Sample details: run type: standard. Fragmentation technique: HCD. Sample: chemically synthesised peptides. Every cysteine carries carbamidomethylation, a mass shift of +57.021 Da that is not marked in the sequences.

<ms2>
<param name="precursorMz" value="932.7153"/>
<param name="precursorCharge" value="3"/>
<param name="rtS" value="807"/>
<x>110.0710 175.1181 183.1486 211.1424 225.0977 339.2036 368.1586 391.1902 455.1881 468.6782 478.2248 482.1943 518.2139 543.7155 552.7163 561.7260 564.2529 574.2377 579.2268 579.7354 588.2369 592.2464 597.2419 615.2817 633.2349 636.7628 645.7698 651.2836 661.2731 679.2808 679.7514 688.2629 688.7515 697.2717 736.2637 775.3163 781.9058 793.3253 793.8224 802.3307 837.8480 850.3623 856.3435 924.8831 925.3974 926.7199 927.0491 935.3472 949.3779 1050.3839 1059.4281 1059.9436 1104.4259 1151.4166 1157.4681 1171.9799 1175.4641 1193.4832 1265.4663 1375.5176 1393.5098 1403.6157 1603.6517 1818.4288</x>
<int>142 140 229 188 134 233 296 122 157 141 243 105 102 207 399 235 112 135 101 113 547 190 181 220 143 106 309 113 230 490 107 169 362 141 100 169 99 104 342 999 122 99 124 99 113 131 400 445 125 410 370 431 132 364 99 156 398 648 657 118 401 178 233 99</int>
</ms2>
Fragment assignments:
175.1181  y1 +R
391.1902  y3 +SE
478.2248  y4 +S
615.2817  y5 +H
775.3163  y6 +C
935.3472  y7 +C
1050.3839  y8 +D
1151.4166  y9 +T
1265.4663  y10 +N
633.2349  y10^2
1393.5098  y11 +Q
697.2717  y11^2
1603.6517  y13 +PI
802.3307  y13^2
837.8480  y14^2 +A
924.8831  y16^2 +SS
1059.4281  y19^2 +PGD
368.1586  b3 +TEH
455.1881  b4 +S
592.2464  b5 +H
679.2808  b6 +S
518.2139  b10^2
561.7260  b11^2 +S
1193.4832  b12 +A
597.2419  b12^2
645.7698  b13^2 +P
1403.6157  b14 +I
1375.5176  y11-H2O
688.2629  y11-H2O^2
688.7515  y11-NH3^2
793.3253  y13-H2O^2
793.8224  y13-NH3^2
574.2377  b5-H2O
661.2731  b6-H2O
1104.4259  b11-H2O
552.7163  b11-H2O^2
1175.4641  b12-H2O
588.2369  b12-H2O^2
636.7628  b13-H2O^2
564.2529  a5
651.2836  a6
926.7199  precursor-H2O^3
927.0491  precursor-NH3^3
183.1486  internal PI-CO
211.1424  internal PI
225.0977  internal HS
339.2036  internal PIQ
110.0710  immonium H
Best match: TEHSHSPGDSSAPIQNTDCCHSSER (0.99)
Error: -0.7 ppm
Matched intensity: 85%